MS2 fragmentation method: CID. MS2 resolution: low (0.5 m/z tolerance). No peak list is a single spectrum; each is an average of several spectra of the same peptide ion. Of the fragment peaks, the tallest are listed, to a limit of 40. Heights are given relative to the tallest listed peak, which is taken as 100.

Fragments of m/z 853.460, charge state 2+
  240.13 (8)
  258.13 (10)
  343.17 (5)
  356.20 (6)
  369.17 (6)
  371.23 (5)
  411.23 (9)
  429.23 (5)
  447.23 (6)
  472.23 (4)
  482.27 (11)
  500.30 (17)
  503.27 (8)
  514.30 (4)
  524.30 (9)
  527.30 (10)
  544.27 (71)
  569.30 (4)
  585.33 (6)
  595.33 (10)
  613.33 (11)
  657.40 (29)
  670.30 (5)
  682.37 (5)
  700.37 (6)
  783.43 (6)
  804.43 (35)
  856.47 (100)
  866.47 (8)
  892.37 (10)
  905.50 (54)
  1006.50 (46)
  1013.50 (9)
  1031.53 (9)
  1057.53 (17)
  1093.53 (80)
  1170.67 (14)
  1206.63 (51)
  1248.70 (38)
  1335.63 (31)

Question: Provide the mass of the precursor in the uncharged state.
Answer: The neutral mass is 1704.905 Da, from (m/z − 1.00728) × 2.

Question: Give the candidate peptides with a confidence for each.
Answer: ASVLELSTTFLPQGSR [0.99]

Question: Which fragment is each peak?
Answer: b3-18 = 240.13 | b3 = 258.13 | a4 = 343.17 | b4 = 371.23 | y4-18 = 429.23 | y4 = 447.23 | a5 = 472.23 | b5-18 = 482.27 | b5 = 500.30 | y5-17 = 527.30 | y5 = 544.27 | a6 = 585.33 | b6-18 = 595.33 | b6 = 613.33 | y6 = 657.40 | b7-18 = 682.37 | b7 = 700.37 | b8-18 = 783.43 | y7 = 804.43 | y8 = 905.50 | y9 = 1006.50 | b10-18 = 1031.53 | y10 = 1093.53 | y11 = 1206.63 | y12 = 1335.63